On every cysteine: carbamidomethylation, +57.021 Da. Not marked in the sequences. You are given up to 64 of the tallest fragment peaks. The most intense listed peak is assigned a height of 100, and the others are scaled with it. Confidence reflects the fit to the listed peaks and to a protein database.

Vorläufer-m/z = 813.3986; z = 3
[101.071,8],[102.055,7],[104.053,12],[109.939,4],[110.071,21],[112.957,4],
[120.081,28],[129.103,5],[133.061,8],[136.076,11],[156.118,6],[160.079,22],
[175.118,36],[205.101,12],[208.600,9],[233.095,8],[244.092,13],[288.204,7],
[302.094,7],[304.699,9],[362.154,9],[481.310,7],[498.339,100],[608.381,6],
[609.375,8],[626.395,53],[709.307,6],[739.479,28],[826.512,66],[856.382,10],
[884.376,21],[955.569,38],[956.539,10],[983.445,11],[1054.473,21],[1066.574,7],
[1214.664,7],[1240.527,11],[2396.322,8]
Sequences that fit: {"MTFYGHFVAGEDQESIQPLLR": "99%"}
PTMs: none
Calculated monoisotopic mass: 2437.1736 Da
Explained intensity: 83%
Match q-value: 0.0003
Protein match: Proline dehydrogenase 1, mitochondrial (PRODH, O43272)
Location: 111-131
Observed mass: 2437.174 Da
Residues the ladder does not order: M1-T2, F3-F7, G10-E11, D12-Q13, P18-L19
Fragment ions: y1 = 175.118, y2 = 288.204, y4 = 498.339, y5 = 626.395, y6 = 739.479, y7 = 826.512, y8 = 955.569, b2 = 233.095, b7 = 884.376, b8 = 983.445, b9 = 1054.473, b11 = 1240.527, y4-17 = 481.310, y5-17 = 609.375, y9-17 = 1066.574, b3-18 = 362.154, a2 = 205.101, a7 = 856.382, internal DQ = 244.092, imm(Q) = 101.071, imm(E) = 102.055, imm(M) = 104.053, imm(H) = 110.071, imm(F) = 120.081, imm(Y) = 136.076

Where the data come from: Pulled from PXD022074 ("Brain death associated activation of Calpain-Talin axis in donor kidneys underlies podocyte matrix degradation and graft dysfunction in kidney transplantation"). The sample is from Homo sapiens. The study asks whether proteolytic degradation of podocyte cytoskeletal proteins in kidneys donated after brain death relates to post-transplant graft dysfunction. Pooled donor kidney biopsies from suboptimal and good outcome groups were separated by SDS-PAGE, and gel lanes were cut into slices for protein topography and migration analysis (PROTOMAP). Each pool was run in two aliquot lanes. The proteins underwent trypsin digestion. Acquired on Q Exactive HF.